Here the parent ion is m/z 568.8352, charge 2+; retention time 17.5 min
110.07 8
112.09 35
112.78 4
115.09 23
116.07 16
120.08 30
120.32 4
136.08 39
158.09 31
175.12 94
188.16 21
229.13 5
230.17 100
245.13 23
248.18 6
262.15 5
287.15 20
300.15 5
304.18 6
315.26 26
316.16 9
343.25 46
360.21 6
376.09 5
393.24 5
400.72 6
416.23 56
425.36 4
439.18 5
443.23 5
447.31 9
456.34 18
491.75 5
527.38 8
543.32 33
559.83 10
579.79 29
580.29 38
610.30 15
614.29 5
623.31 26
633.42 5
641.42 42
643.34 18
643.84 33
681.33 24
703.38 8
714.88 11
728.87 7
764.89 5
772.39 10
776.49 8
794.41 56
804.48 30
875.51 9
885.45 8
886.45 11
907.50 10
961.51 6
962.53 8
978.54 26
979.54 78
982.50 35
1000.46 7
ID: (tmt)-LLAGGYASR
Certainty: 99%
Other possibilities: none close
Elemental formula: C48[13C]4H86N13[15N]O14 | Calculated mass: 1135.6552 Da | Intensity explained: 48% | Neutral mass: 1135.656 Da | Stretches of unproven order: none
Peak identities:
| m/z | ion |
|---|---|
| 112.09 | imm R-NH3 |
| 136.08 | imm Y |
| 158.09 | y(1)-NH3 |
| 175.12 | y(1) |
| 230.17 | tag ion |
| 245.13 | y(2)-NH3 |
| 262.15 | y(2) |
| 315.26 | a(1) |
| 316.16 | y(3)-NH3 |
| 343.25 | b(1) |
| 456.34 | b(2) |
| 527.38 | b(3) |
| 559.83 | precursor-H2O++ |
| 610.30 | y(6) |
| 641.42 | b(5) |
| 681.33 | y(7) |
| 794.41 | y(8) |
| 804.48 | b(6) |
| 875.51 | b(7) |

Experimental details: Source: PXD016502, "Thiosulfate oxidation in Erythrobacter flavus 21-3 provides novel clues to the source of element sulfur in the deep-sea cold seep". In terms of species, the sample is from Qipengyuania flava. Conditions of this sample: strain: 21-3; genome: CP032228; material: cells; genotype: wild type; medium: 2216E marine broth in artificial seawater. Proteins were subjected to digestion with trypsin. Peptides were fragmented with HCD and the spectra were recorded on Q Exactive Plus.